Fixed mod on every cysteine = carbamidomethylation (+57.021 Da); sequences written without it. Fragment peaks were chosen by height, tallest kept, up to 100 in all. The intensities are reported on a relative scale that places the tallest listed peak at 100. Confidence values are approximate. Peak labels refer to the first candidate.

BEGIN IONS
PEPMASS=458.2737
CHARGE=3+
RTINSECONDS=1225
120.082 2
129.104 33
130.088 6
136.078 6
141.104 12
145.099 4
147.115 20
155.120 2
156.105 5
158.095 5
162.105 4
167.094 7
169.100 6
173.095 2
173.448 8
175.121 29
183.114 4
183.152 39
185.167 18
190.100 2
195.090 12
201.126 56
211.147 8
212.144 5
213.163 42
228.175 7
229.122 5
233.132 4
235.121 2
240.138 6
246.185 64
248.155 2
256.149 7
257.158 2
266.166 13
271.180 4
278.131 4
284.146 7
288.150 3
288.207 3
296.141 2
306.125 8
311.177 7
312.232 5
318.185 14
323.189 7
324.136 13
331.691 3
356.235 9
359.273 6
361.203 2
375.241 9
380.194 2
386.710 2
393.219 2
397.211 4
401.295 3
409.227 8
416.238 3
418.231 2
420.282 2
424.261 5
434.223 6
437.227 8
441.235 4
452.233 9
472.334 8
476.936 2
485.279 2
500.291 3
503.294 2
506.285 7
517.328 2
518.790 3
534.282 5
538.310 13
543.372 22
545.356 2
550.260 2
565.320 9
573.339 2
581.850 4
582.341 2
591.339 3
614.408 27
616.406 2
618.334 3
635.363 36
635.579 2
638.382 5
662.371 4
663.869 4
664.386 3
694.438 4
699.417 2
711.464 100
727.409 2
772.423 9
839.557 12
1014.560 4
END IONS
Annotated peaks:
- y1+ +R, 175.12
- y2+ +L, 288.21
- y3+ +I, 401.30
- y4+ +A, 472.33
- y5+ +A, 543.37
- y6+ +A, 614.41
- y7+ +P, 711.46
- y7++, 356.24
- y8+ +K, 839.56
- y8++, 420.28
- y10++ +GH, 517.33
- y11++ +E, 581.85
- y12++ +I, 638.38
- b2+ +PI, 211.15
- b4+ +EG, 397.21
- b5+ +H, 534.28
- b6+ +K, 662.37
- b6++, 331.69
- y1-NH3+, 158.10
- y2-NH3+, 271.18
- y7-NH3+, 694.44
- y11-NH3++, 573.34
- b12-NH3++, 591.34
- a2+, 183.15
- int. PAA, 240.14
- int. EGH-H2O, 306.13
- int. PAAA, 311.18
- int. GHK, 323.19
- int. EGH, 324.14
- int. PAAAI, 424.26
- int. EGHK, 452.23
Possible peptides:
- PIEGHKPAAAILR (high, 99%)
PTMs: none; Monoisotopic mass: 1371.7987 Da; Error: +0.4 ppm; Matched intensity: 39%; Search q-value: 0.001; Source protein: R-phenyllactate dehydratase, medium subunit (fldB, D5RC20); Residues: 15-27; Protein's organism: Fusobacterium nucleatum

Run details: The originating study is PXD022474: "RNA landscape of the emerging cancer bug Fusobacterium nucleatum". In terms of species, the sample is from Fusobacterium nucleatum subsp. nucleatum ATCC 23726. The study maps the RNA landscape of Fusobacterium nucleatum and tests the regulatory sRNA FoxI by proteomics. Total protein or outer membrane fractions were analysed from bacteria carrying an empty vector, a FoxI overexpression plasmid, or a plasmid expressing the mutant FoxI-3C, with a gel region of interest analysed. Sample conditions: strain: ATCC 23726. Digestion: trypsin. Mass spectrometer: Orbitrap Fusion. Fragmentation method: HCD.